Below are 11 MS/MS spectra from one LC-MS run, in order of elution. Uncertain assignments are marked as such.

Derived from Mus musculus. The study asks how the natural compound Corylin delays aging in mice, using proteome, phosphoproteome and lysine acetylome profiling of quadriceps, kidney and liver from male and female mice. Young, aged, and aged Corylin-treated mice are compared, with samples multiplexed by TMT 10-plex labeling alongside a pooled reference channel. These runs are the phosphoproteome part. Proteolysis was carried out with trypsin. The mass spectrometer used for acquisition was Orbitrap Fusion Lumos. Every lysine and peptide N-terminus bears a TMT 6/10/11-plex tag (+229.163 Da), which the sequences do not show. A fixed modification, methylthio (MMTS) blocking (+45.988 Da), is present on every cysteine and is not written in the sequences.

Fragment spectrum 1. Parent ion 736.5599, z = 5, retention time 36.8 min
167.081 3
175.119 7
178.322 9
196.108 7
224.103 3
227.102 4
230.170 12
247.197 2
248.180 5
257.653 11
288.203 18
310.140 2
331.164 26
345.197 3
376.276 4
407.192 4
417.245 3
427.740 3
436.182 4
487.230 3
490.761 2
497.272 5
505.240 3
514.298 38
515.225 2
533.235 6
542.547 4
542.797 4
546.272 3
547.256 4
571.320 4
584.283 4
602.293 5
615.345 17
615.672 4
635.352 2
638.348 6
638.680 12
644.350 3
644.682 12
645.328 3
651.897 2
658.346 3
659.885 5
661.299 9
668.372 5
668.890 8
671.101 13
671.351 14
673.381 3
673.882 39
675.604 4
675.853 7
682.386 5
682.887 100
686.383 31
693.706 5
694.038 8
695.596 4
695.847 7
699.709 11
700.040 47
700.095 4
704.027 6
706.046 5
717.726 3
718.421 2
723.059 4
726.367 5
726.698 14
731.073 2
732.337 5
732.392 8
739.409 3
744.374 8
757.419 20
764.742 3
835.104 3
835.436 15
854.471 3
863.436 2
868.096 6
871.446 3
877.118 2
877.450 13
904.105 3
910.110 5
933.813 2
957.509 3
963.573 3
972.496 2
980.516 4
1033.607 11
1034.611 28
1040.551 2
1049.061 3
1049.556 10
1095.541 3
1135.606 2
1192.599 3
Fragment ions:
ion	m/z
y1	175.119
cleaved tag	230.170
y4++	257.653
y2	288.203
int. PPD	310.140
b1	345.197
int. PPPD	407.192
y3	417.245
y8++	427.740
y10-H2O++	490.761
y4-NH3	497.272
y4	514.298
b3	547.256
y5	615.345
y13-H2O++	645.328
b8++	658.346
b4	661.299
y6-H2O	668.372
y6	686.383
b5	732.337
y7-H2O	739.409
y7	757.419
y8	854.471
y10-H2O	980.516
y11-H2O	1095.541
y12-H2O	1192.599
Shortlist:
#1 N(deam)SDNAPEKGNKS(ph)PS(ph)PPPDGSPAATPEIR | 0.85
Error: +1.3 ppm; Bonds covered: 13 of 27; Precursor neutral mass: 3677.763 Da

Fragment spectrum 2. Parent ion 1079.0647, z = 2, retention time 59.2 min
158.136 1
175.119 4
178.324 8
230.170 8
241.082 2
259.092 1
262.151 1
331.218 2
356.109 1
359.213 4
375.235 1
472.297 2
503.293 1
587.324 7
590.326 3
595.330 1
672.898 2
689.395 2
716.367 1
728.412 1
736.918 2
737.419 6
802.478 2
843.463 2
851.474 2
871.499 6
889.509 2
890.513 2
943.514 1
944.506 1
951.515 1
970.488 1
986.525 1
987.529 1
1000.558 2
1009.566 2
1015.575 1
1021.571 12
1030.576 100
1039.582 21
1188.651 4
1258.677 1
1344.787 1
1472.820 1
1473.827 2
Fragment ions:
ion	m/z
y1	175.119
cleaved tag	230.170
y2	262.151
a1	331.218
b1	359.213
y3	375.235
b2	472.297
y4	503.293
b3	587.324
y5	590.326
y6	689.395
b4	716.367
y11-H3PO4++	736.918
y7	802.478
y8-H3PO4	871.499
y9-H3PO4	986.525
y9-H3PO4 isotope	987.529
b6	1188.651
y11-H3PO4	1472.820
y11-H3PO4 isotope	1473.827
Shortlist:
#1 Q(deam)LDEKDS(ph)LVSQLSR | 0.90
Error: +0.8 ppm; Bonds covered: 12 of 13; Precursor neutral mass: 2156.115 Da

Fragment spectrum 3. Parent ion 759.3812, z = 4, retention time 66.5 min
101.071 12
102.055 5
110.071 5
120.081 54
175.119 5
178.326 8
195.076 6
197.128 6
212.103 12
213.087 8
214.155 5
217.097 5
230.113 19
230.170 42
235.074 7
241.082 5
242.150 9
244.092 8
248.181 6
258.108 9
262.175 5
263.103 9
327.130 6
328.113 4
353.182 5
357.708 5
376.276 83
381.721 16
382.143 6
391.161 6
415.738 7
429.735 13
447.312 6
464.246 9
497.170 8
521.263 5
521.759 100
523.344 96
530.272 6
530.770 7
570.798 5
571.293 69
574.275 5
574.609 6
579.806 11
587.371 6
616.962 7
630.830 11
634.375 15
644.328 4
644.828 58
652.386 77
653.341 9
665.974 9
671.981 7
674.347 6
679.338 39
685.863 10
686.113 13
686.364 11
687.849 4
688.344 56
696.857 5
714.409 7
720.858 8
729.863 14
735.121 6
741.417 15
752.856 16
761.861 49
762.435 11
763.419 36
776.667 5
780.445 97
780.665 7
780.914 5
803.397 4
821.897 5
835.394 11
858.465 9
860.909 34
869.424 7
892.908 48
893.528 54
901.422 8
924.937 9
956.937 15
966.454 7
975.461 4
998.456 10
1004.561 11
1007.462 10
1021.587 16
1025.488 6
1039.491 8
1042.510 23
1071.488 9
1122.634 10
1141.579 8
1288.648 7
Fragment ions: -
Shortlist: no reliable match
Precursor neutral mass: 3033.496 Da

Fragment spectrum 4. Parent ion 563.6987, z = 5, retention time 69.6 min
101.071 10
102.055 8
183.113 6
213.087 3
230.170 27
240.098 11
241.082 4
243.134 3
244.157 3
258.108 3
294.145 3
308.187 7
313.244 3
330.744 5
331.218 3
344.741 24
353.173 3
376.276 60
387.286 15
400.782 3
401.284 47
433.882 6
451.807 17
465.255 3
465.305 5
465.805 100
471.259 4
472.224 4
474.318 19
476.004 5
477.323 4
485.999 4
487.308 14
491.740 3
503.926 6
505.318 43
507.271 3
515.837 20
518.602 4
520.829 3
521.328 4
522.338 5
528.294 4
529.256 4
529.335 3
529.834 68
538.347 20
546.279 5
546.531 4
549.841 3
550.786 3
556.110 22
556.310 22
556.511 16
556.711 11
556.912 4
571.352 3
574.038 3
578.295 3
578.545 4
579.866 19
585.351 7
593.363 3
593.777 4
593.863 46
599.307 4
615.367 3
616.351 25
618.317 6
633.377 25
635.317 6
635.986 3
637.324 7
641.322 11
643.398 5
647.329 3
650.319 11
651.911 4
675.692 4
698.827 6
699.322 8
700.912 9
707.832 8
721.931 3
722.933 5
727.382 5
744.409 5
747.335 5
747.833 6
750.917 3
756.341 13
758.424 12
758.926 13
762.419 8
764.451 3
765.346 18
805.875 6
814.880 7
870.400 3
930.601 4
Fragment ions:
ion	m/z
Imm-Q	101.071
Imm-E	102.055
cleaved tag	230.170
int. EQ-H2O	240.098
int. LE	243.134
y2-H2O++	244.157
int. EQ	258.108
y3-H2O++	308.187
b1	331.218
b2++	344.741
y1	376.276
b3++	401.284
b4++	465.805
y2-H2O	487.308
y2	505.318
b5-H2O++	520.829
b5-H2O++ isotope	521.328
b5++	529.834
b6-NH3++	585.351
y8++	593.777
b6++	593.863
y3-H2O	615.367
y3-NH3	616.351
y3	633.377
b7++	643.398
y9++	650.319
y10-H2O++	698.827
y10-NH3++	699.322
b8++	700.912
y10++	707.832
y4-H2O	744.409
y11-H2O++	756.341
b9++	758.424
b9++ isotope	758.926
y4	762.419
y11++	765.346
y12-H2O++	805.875
y12++	814.880
y13-NH3++	870.400
b4	930.601
Shortlist:
#1 TKLEQQVDDLEGSLEQEK with a calcium ion in place of two protons (+37.947 Da) (unlocalised) | 0.90
Precursor neutral mass: 2813.457 Da

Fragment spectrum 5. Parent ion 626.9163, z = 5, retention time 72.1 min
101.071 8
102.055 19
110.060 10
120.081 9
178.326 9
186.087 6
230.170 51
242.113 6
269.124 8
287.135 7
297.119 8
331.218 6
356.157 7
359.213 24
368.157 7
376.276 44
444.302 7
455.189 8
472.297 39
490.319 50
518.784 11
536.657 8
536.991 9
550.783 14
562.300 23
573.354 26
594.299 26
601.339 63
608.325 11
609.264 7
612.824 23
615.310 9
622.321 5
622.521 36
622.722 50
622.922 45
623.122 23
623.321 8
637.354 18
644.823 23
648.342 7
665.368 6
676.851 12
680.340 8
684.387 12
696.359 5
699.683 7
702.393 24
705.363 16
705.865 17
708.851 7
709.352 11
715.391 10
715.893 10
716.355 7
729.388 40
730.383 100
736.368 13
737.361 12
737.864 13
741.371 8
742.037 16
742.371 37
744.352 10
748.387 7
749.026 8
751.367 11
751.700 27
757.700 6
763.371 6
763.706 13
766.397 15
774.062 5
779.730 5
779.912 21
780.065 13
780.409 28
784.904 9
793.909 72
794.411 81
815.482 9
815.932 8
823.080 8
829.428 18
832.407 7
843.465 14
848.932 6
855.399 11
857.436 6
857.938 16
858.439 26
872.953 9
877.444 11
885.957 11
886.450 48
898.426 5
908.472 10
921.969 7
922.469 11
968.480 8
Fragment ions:
ion	m/z
Imm-Q	101.071
Imm-E	102.055
int. AGG	186.087
cleaved tag	230.170
int. SAQ-H2O	269.124
int. SAQ	287.135
a1	331.218
b1	359.213
y1	376.276
a2	444.302
b2	472.297
y2	490.319
y7-CH4SO++	518.784
y7++	550.783
y8-CH4SO++	562.300
y3-CH4SO	573.354
y8++	594.299
b3	601.339
b8++	608.325
y9-CH4SO++	612.824
precursor-H2O^5	623.321
y3	637.354
y9++	644.823
y10-CH4SO++	648.342
y11-CH4SO++	676.851
y10++	680.340
y12-CH4SO++	705.363
y12-CH4SO++ isotope	705.865
y11++	708.851
y11++ isotope	709.352
b10++	729.388
b4	730.383
y12++	737.361
y12++ isotope	737.864
y19+++	763.371
y19+++ isotope	763.706
b11-H2O++	784.904
b11++	793.909
b11++ isotope	794.411
b12++	829.428
b5	843.465
b13-H2O++	848.932
b13++	857.938
b13++ isotope	858.439
b14-H2O++	877.444
b14++	886.450
b15++	921.969
b15++ isotope	922.469
Shortlist:
#1 ELEEISERLEEAGGATSAQIEM(ox)NK + a sodium ion in place of a proton (+21.982 Da) (site open) | 0.90
Precursor neutral mass: 3129.545 Da

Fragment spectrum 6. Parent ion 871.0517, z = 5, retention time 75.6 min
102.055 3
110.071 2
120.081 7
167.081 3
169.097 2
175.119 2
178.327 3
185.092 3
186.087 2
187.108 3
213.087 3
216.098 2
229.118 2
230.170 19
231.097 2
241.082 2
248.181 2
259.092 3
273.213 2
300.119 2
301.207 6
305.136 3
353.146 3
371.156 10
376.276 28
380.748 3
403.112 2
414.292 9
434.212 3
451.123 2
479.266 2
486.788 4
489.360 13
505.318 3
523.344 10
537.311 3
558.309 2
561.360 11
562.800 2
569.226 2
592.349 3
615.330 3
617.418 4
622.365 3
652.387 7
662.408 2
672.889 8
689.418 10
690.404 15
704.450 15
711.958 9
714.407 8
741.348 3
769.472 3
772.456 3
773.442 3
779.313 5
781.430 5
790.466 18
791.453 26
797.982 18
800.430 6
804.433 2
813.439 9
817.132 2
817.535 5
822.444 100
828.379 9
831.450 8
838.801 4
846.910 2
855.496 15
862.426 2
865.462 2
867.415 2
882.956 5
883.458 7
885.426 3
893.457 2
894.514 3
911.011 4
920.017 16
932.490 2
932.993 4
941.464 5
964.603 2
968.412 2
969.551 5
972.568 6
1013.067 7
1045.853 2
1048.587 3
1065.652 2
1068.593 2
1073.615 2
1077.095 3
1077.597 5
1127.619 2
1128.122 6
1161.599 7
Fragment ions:
ion	m/z
Imm-E	102.055
Imm-F	120.081
int. GAS	216.098
cleaved tag	230.170
a1	273.213
b1	301.207
y1	376.276
b2	414.292
int. PS(ph)AD	451.123
y2	489.360
b3	561.360
y3	617.418
b4	689.418
y4	704.450
y8++	711.958
y9++	769.472
b5-H2O	772.456
b5-NH3	773.442
b5	790.466
y10++	797.982
y5	817.535
y11++	855.496
y12-H2O++	911.011
y12++	920.017
y6	964.603
y13++	969.551
y14++	1013.067
y15++	1048.587
y7	1065.652
y16-NH3++	1068.593
y16++	1077.095
y16++ isotope	1077.597
y17++	1127.619
y17++ isotope	1128.122
Shortlist:
#1 ALFQTPS(ph)ADVEEANVSETGASVEN(deam)GDKTFISQLK | 0.90
Error: +10.5 ppm; Bonds covered: 22 of 33; Precursor neutral mass: 4350.222 Da

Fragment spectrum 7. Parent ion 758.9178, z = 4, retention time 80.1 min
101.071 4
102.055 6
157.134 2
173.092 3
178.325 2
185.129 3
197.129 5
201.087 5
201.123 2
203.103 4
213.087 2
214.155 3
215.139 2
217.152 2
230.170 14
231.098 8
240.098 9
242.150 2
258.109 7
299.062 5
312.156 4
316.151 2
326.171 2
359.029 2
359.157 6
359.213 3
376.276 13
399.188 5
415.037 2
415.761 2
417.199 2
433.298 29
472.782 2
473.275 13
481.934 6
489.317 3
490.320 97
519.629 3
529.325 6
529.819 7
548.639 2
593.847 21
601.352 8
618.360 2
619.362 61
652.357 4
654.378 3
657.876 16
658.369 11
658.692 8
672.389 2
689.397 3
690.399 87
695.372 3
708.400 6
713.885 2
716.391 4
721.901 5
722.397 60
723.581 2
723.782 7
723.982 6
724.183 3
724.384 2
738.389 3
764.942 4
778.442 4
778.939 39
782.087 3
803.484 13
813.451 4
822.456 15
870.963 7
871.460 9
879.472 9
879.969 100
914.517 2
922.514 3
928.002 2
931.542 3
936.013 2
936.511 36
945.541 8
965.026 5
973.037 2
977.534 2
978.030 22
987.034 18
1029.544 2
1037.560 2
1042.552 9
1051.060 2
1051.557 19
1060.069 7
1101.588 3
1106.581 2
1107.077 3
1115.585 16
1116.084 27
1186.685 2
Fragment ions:
ion	m/z
Imm-Q	101.071
Imm-E	102.055
int. IA-CO	157.134
int. AE-CO	173.092
int. IA	185.129
int. LT-H2O	197.129
int. AE	201.087
int. IS	201.123
int. TE-CO	203.103
int. TE-H2O	213.087
int. LQ-CO	214.155
int. LT	215.139
y2++	217.152
cleaved tag	230.170
int. TE	231.098
int. QE-H2O	240.098
int. LQ	242.150
int. QE	258.109
int. ISD	316.151
int. TEQ	359.157
b1	359.213
y1	376.276
b3++	415.761
int. SDLT	417.199
y2	433.298
b4++	473.275
y3	490.320
b5++	529.819
b6++	593.847
y4-H2O	601.352
y4	619.362
b7++	657.876
y5-H2O	672.389
y5	690.399
y11++	695.372
b8-NH3++	713.885
b8++	722.397
b9++	778.939
y6	803.484
b10-H2O++	813.451
b10++	822.456
b11-H2O++	870.963
b11-NH3++	871.460
b11++	879.969
y7-NH3	914.517
b12-NH3++	928.002
y7	931.542
b12++	936.511
b4	945.541
b13-H2O++	978.030
b13++	987.034
b14-H2O++	1042.552
b14++	1051.557
b15-H2O++	1106.581
b15-NH3++	1107.077
b15++	1115.585
b15++ isotope	1116.084
b6	1186.685
Shortlist:
#1 ENKN(deam)LQQEISDLTEQIAEGGK | 0.90
#2 EN(deam)KNLQQEISDLTEQIAEGGK | 0.05
The fragments leave the site open.
Error: +4.6 ppm; Bonds covered: 19 of 20; Precursor neutral mass: 3031.642 Da

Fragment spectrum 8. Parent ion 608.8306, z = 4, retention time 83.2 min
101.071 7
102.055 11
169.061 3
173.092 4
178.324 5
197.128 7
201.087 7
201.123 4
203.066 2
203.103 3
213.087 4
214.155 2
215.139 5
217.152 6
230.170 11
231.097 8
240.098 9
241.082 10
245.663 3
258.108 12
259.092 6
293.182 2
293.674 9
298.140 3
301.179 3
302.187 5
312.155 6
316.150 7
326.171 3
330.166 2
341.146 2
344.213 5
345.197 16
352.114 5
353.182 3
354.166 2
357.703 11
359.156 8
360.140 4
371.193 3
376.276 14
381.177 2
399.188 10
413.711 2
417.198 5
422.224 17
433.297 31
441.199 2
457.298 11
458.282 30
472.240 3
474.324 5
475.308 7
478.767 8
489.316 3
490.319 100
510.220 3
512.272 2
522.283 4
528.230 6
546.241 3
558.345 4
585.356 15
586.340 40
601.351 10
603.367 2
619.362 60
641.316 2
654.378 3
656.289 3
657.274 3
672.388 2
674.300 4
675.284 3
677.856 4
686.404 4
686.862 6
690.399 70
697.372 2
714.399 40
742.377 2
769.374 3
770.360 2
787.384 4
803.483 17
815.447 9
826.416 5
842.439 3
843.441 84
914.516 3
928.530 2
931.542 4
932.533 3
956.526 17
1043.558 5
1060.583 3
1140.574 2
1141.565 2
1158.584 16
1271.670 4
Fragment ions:
ion	m/z
Imm-Q	101.071
Imm-E	102.055
int. AE-CO	173.092
int. LT-H2O	197.128
int. AE	201.087
int. IS	201.123
int. SD	203.066
int. TE-CO	203.103
int. TE-H2O	213.087
int. LT	215.139
y2++	217.152
cleaved tag	230.170
int. TE	231.097
int. QE-H2O	240.098
y3++	245.663
int. QE	258.108
int. ISD-H2O	298.140
y4-H2O++	301.179
int. EIS-H2O	312.155
int. ISD	316.150
int. EIS	330.166
int. TEQ-H2O	341.146
b1	345.197
int. QEI-H2O	353.182
int. TEQ	359.156
int. QEI	371.193
y1	376.276
int. SDLT	417.198
y2	433.297
b2	458.282
int. LTEQ	472.240
y3	490.319
y8-NH3++	522.283
a3	558.345
b3	586.340
y4-H2O	601.351
y4	619.362
y5-H2O	672.388
a4	686.404
y11-NH3++	686.862
y5	690.399
b4-NH3	697.372
b4	714.399
y6	803.483
a5	815.447
b5-NH3	826.416
b5	843.441
y7-NH3	914.516
a6	928.530
y7	931.542
b6	956.526
b7	1043.558
y8	1060.583
b8-H2O	1140.574
b8-NH3	1141.565
b8	1158.584
b9	1271.670
Shortlist:
#1 N(deam)LQQEISDLTEQIAEGGK | 0.60
#2 NLQ(deam)QEISDLTEQIAEGGK | 0.20
#3 NLQQ(deam)EISDLTEQIAEGGK | 0.15
The fragments leave the site open.
Precursor neutral mass: 2431.293 Da

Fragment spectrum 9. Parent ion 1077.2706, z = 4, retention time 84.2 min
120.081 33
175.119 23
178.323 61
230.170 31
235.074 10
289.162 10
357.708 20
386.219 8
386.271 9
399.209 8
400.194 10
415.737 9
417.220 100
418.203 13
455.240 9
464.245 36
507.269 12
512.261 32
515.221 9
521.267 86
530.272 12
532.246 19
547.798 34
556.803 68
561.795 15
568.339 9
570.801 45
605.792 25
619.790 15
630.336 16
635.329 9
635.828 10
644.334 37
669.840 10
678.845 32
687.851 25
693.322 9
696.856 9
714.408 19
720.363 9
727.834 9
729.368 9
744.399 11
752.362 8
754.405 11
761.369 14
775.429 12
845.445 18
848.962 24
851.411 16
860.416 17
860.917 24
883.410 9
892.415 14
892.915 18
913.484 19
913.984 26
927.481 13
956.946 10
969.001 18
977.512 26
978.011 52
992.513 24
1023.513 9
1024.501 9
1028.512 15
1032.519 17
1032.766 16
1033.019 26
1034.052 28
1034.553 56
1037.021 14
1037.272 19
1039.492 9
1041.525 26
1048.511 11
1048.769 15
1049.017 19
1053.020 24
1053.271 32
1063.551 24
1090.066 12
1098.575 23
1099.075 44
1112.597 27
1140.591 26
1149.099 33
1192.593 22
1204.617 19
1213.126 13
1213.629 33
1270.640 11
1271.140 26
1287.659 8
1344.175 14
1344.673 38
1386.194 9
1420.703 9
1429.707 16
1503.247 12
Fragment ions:
ion	m/z
Imm-F	120.081
y1	175.119
cleaved tag	230.170
int. SM(ox)	235.074
y2	289.162
b5++	357.708
b6++	386.219
b1	386.271
y3-H2O	399.209
y3-NH3	400.194
y3	417.220
b8-H3PO4++	464.245
y4-NH3	515.221
b9-H3PO4++	521.267
y4	532.246
b4-NH3	568.339
b10-H3PO4++	570.801
b10++	619.790
b11-H3PO4++	644.334
b12-H3PO4++	687.851
b11++	693.322
b5	714.408
b12-H2O++	727.834
y6	744.399
b6-NH3	754.405
b13-H3PO4++	761.369
y11++	775.429
y7	845.445
y12++	848.962
b15-H3PO4++	892.415
b15-H3PO4++ isotope	892.915
y13++	913.484
y13++ isotope	913.984
b8-H3PO4	927.481
y14-NH3++	969.001
y14++	977.512
y14++ isotope	978.011
y8	992.513
y15++	1034.052
y15++ isotope	1034.553
b9-H3PO4	1041.525
y9	1063.551
b10-H3PO4	1140.591
y10	1192.593
b11-H3PO4	1287.659
Shortlist:
#1 RAGAEGSS(ph)NVFSM(ox)FDQTQIQEFKEAFTVIDQNR via the M+1 peak | 0.70
#2 RAGAEGS(ph)SNVFSM(ox)FDQTQIQEFKEAFTVIDQNR via the M+1 peak | 0.30
The fragments leave the site open.
Precursor neutral mass: 4305.053 Da (M+1 peak)

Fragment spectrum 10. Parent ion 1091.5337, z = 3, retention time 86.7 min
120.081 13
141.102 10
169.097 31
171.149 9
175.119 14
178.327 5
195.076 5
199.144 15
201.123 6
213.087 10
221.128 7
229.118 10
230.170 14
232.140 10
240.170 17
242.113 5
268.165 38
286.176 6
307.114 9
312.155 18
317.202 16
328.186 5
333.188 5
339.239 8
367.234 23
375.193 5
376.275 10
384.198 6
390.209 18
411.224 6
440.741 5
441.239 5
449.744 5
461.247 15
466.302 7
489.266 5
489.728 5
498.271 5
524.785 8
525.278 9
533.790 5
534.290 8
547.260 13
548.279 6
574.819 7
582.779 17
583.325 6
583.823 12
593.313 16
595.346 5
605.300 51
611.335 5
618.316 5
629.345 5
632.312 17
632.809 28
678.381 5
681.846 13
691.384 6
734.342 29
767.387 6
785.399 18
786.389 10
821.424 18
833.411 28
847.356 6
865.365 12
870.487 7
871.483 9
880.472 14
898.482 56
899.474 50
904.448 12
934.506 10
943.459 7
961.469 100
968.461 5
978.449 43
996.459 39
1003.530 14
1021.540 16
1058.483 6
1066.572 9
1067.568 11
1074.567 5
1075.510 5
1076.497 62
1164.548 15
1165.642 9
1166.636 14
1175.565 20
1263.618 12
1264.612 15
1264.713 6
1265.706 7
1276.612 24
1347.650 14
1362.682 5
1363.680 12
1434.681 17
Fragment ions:
ion	m/z
Imm-F	120.081
int. PA-CO	141.102
int. PA	169.097
int. VV-CO	171.149
y1	175.119
int. VV	199.144
int. SL	201.123
int. VE	229.118
cleaved tag	230.170
y2	232.140
int. PAV	268.165
b1	317.202
int. VVE	328.186
y3	333.188
int. PAVV	367.234
y4	390.209
y5	461.247
int. PAVVV	466.302
y6	548.279
int. PAVVVE	595.346
y7	605.300
b4-H2O	611.335
b4	629.345
y8	734.342
b6-H3PO4	785.399
y9	833.411
b6-H2O	865.365
b7-H3PO4	898.482
y10	904.448
y11-H2O	943.459
y11	961.469
a7	968.461
b7-H2O	978.449
b7	996.459
y12-H2O	1058.483
b9-H3PO4	1066.572
b9-H3PO4 isotope	1067.568
b8-H2O	1075.510
y12	1076.497
b9	1164.548
b10-H3PO4	1165.642
b10-H3PO4 isotope	1166.636
y13	1175.565
b10	1263.618
b10 isotope	1264.612
b11-H3PO4	1264.713
b11-H3PO4 isotope	1265.706
y14	1276.612
y15	1347.650
b11	1362.682
y16	1434.681
Shortlist:
#1 SPSQS(ph)SLPAVVVETFSATVN(deam)GAVEGSAGTGR | 0.90
Error: -0.6 ppm; Bonds covered: 22 of 30; Precursor neutral mass: 3271.579 Da

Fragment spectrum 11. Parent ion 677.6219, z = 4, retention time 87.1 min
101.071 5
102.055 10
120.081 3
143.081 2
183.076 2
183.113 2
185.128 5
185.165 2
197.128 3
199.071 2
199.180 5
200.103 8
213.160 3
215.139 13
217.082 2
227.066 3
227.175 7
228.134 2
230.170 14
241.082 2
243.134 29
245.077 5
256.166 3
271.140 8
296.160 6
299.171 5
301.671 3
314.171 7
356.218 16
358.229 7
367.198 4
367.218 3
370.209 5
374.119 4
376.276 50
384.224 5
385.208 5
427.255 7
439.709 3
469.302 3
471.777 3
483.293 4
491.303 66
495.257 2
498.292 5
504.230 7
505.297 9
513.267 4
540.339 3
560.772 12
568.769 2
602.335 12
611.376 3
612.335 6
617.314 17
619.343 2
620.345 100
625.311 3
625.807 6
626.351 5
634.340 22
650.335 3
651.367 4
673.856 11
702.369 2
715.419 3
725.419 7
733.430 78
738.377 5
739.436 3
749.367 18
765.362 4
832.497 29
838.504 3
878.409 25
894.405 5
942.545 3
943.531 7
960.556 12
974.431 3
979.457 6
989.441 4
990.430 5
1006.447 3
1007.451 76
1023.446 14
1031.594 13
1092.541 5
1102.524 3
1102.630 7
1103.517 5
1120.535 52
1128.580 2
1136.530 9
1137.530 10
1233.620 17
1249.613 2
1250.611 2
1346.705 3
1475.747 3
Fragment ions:
ion	m/z
Imm-Q	101.071
Imm-E	102.055
Imm-F	120.081
int. AA	143.081
int. LA	185.128
int. VL-CO	185.165
int. LI-CO	199.180
int. AQ	200.103
int. VL	213.160
int. EL-CO	215.139
int. ED-CO	217.082
int. ED-H2O	227.066
int. LI	227.175
int. QV	228.134
cleaved tag	230.170
int. EL	243.134
int. ED	245.077
int. LAA	256.166
int. AAQ	271.140
int. ELA-H2O	296.160
int. AQV	299.171
y3-H2O++	301.671
int. ELA	314.171
int. ELI	356.218
b1	358.229
y4++	367.218
int. AAQV	370.209
y1	376.276
int. LAAQ	384.224
int. ELAA	385.208
int. LELA	427.255
int. ELIL	469.302
y6-H2O++	471.777
y2	491.303
b2	505.297
y3-H2O	602.335
b3-NH3	617.314
y3	620.345
b3	634.340
y4-H2O	715.419
y4	733.430
y5	832.497
y6-H2O	942.545
y6-NH3	943.531
y6	960.556
b6-NH3	1006.447
b6-NH3 isotope	1007.451
y7	1031.594
y8	1102.630
Shortlist:
#1 QFEMEELILELAAQVLEDK via the M+1 peak | 0.99
Bonds covered: 11 of 18; Precursor neutral mass: 2706.458 Da (M+1 peak)